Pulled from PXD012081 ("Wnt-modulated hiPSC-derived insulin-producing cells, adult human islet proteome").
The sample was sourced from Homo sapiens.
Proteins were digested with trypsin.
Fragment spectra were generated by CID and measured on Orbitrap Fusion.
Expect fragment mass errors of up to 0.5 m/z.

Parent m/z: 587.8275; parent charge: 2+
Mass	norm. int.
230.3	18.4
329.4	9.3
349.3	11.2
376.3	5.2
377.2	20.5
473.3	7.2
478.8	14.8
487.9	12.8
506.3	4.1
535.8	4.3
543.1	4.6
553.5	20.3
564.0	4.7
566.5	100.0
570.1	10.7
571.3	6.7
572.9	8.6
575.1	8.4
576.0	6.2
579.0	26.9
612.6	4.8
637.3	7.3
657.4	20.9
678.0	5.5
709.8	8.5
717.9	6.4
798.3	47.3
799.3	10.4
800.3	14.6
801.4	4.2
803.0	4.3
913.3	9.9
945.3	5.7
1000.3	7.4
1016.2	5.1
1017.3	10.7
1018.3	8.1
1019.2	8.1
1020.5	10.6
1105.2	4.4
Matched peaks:
- 349.3: a1
- 377.2: b1
- 579.0: precursor-H2O^2
- 637.3: b3
- 798.3: y6
- 799.3: y6 iso1
- 800.3: b4
- 801.4: b4 iso1
- 913.3: b5
- 1000.3: b6
Ranking: {"(tmt)-FPYYLSR": "95%"}
Monoisotopic mass: 1173.6385 Da; Mass error: +1.6 ppm; Matched intensity: 31%; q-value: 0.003; Residues the ladder does not order: P2-Y3